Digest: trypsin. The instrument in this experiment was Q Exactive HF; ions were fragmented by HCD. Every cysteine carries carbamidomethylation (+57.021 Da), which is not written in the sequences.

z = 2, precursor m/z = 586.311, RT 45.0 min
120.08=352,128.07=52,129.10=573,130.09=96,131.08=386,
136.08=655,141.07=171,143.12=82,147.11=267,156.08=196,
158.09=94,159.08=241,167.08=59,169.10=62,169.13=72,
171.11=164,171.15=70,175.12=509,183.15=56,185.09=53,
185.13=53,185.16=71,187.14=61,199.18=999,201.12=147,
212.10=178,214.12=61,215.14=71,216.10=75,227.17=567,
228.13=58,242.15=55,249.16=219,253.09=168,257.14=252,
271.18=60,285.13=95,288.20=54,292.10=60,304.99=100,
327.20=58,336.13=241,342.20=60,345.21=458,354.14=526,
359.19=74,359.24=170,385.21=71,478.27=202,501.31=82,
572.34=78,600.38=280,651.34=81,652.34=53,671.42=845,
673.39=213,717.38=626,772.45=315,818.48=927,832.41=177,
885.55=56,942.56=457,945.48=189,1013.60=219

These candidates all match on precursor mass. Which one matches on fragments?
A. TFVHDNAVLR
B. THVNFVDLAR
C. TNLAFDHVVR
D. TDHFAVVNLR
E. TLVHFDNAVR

TDHFAVVNLR, labeled D.

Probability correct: 99%
Annotation:
y7	818.48
y6	671.42
b3	354.14
y1	175.12
immonium F	120.08
y5	600.38
b3-18	336.13
y8^2	478.27
y1-17	158.09
y4	501.31
y3-17	385.21
y2-17	271.18
int VNL	327.20
y2	288.20
Probable second peptide in the scan: LLLDPSSTPTK, charge 2, m/z 586.33; its peaks: y1 147.11, b2 227.17, y3 345.21, y7 717.38, y8 832.41, y9 945.48